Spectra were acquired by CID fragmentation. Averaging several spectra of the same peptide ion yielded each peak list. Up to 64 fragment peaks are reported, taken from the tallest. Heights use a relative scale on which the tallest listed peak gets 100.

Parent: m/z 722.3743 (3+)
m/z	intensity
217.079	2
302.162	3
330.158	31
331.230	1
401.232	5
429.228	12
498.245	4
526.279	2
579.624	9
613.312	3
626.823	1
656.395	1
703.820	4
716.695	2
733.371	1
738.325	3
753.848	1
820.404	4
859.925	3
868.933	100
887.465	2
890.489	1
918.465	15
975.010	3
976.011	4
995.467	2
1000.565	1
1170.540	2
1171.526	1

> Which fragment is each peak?
331.230  y3
656.395  y6
887.465  y9
1000.565  y10
626.823  y12(2+)
733.371  y14(2+)
820.404  y16(2+)
868.933  y17(2+)
918.465  y18(2+)
975.010  y19(2+)
217.079  b2
330.158  b3
429.228  b4
526.279  b5
613.312  b6
859.925  y17-H2O(2+)
302.162  a3
401.232  a4
716.695  precursor-NH3(3+)

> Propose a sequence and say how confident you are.
TDIVPSSNVHDIGSSPVEIAK 0.99

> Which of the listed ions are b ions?
b2, b3, b4, b5 and b6.

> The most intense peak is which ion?
mz=868.933; ion=y17(2+); description=the last 17 residues (PSSNVHDIGSSPVEIAK), charge 2+

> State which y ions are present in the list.
y3, y6, y9, y10, y12, y14, y16, y17, y18 and y19.